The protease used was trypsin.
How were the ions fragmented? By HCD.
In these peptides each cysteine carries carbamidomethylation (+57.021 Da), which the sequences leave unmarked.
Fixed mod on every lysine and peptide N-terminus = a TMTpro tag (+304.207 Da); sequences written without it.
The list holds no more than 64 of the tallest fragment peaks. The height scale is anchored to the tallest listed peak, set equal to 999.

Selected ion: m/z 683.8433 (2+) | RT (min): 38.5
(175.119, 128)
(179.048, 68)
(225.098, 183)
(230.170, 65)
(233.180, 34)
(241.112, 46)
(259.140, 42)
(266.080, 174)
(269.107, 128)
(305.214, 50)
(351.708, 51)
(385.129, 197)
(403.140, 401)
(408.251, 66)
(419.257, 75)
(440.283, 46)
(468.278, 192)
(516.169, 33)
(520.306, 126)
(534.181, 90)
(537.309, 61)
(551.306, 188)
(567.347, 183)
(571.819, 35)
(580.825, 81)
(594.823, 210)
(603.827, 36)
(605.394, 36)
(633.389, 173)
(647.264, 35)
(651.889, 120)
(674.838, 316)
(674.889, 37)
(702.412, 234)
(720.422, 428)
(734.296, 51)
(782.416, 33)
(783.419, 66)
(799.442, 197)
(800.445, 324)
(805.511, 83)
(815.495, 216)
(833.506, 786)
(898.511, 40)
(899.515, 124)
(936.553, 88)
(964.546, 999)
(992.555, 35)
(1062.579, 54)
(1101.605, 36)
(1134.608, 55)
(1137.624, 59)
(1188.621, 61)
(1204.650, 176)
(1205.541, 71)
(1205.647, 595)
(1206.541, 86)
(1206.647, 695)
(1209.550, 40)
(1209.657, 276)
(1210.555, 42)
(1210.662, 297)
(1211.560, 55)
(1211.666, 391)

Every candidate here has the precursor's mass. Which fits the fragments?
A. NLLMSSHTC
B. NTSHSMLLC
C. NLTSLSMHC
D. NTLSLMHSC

NTLSLMHSC, choice D. b and y ions matched in the spectrum: 4 for A, 5 for B, 10 for C and 15 for D.

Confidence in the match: 99%
Peak labels: b6 at 964.55, b5 at 833.51, b4 at 720.42, y3 at 403.14, parent-18^2 at 674.84, b4-18 at 702.41, b5-18 at 815.50, b8^2 at 594.82, y3-18 at 385.13, b7^2 at 551.31, int HS at 225.10, y2 at 266.08, b3 at 633.39, int MH at 269.11, b2 at 520.31, y4 at 534.18, a6 at 936.55, a5 at 805.51, b1 at 419.26, y1 at 179.05, y6 at 734.30, intact tag at 305.21, int MH-28 at 241.11, a3 at 605.39, b7 at 1101.61, y5 at 647.26, y4-18 at 516.17